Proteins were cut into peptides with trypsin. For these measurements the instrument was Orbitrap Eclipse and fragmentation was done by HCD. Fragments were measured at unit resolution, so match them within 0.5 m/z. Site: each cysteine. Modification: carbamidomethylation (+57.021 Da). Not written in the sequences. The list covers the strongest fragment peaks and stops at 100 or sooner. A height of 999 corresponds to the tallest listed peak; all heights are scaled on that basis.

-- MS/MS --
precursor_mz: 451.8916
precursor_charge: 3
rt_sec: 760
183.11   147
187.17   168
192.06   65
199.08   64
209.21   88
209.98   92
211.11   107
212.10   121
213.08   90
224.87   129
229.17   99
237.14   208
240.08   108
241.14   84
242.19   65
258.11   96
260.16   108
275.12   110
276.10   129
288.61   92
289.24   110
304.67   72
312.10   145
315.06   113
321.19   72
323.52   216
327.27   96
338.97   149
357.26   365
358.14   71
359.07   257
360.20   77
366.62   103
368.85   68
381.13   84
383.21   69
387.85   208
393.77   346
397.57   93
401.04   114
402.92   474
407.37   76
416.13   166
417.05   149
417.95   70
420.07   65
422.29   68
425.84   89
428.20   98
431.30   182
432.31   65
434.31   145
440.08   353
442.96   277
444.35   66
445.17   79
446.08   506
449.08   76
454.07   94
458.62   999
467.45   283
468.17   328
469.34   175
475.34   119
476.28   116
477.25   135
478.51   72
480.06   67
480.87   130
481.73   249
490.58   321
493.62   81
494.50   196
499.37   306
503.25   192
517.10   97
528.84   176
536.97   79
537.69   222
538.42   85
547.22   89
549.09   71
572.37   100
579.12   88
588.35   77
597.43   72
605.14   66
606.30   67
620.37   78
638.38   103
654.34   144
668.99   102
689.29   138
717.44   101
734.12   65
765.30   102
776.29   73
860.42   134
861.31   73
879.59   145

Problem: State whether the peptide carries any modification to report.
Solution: Negative.

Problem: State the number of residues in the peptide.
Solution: The peptide is 11 residues long.

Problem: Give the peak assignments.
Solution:
260.16: y(2) +LK
458.62: y(4) +TP
572.37: y(5) +N
860.42: y(7) +CQ
549.09: y(9)^2 +VH
258.11: b(2) +QE
494.50: b(4) +VH
654.34: b(5) +C
449.08: b(7)^2 +QN
440.08: b(7)-18^2
357.26: y(3) or b(3)
490.58: b(8)-18^2 or y(8)-18^2
499.37: y(8)^2 or b(8)^2
446.08: p-18^3
861.31: y(7) 13C

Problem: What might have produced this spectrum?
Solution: QEVHCQNTPLK (99%)

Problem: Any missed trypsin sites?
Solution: No.